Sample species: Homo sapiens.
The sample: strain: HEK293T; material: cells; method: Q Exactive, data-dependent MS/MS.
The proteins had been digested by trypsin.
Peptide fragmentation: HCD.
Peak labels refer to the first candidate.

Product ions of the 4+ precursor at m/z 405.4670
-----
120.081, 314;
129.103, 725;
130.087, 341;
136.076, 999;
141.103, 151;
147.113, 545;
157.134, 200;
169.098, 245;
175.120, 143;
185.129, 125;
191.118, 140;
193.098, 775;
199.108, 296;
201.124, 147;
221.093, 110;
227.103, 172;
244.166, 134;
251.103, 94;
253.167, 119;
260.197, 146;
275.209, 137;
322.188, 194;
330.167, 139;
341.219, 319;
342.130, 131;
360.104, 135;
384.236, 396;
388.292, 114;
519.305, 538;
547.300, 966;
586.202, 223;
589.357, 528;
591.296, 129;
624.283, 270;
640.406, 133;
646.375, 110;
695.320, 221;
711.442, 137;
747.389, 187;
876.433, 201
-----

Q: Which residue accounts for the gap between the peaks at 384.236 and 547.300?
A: Taking the difference yields 163.064, in agreement with tyrosine (Y), residue mass 163.063.

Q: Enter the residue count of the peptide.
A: 13 residues.

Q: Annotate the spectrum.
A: imm. Y = 136.076, b4 = 547.300, y1-H2O = 129.103, y1 = 147.113, a4 = 519.305, b3 = 384.236, y1-NH3 = 130.087, PEDED internal = 586.202, y7 = 876.433, y6 = 747.389, y2 = 275.209, DED internal = 360.104, PED internal = 342.130, b2-NH3 = 253.167, y3 = 388.292, b5 = 646.375

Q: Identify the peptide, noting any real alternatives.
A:
* LRNYVPEDEDLKK, confident

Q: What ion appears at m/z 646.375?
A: At m/z 646.375: b5, corresponding to the first 5 residues (LRNYV), charge 1+.